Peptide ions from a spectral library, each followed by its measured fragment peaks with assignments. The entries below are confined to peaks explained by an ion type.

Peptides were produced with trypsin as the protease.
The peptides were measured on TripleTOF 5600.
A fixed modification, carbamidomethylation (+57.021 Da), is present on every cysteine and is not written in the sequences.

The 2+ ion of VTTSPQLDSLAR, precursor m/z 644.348
173.128 6 a2+
175.117 5 y1+
183.110 5 b2-H2O+
201.121 6 b2+
226.117 10 PQ internal
284.160 9 b3-H2O+
371.194 11 b4-H2O+
389.204 4 b4+
446.273 19 y4+
454.228 5 PQLD internal
544.282 4 y10++
561.299 11 y5+
674.382 17 y6+
785.411 4 y7-NH3+
802.447 16 y7+
899.497 100 y8+
986.525 23 y9+
1087.572 36 y10+
1188.621 4 y11+
Confidence: high

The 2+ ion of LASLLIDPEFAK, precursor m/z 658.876
157.134 15 a2+
185.128 29 b2+
199.183 10 LL-CO internal
201.125 6 y2-NH3+
213.089 6 DP internal
227.175 7 LL internal
254.149 24 b3-H2O+
272.160 32 b3+
365.220 28 y3+
367.238 21 b4-H2O+
385.242 21 b4+
470.332 24 a5+
480.326 12 b5-H2O+
498.331 32 b5+
591.315 100 y5+
611.414 8 b6+
706.340 66 y6+
819.420 83 y7+
932.509 64 y8+
1045.612 21 y9+
1132.622 36 y10+
1203.684 8 y11+
1316.743 54 precursor+
Confidence: high

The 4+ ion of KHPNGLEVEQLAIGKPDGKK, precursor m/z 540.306
102.055 24 E immonium
110.074 20 H immonium
129.103 57 y1-H2O+
130.089 16 y1-NH3+
147.113 20 y1+
186.125 32 GK internal
380.193 24 b7-NH3++
398.203 58 GKPD internal
457.280 20 y9++
517.256 20 b5-NH3+
526.305 56 y5-H2O+
534.278 28 b5+
544.312 98 y5+
623.339 16 b11++
642.365 16 y12++
647.367 40 b6+
729.424 100 y7+
776.396 52 b7+
842.504 62 y8+
913.559 32 y9+
1026.642 20 y10+
Confidence: high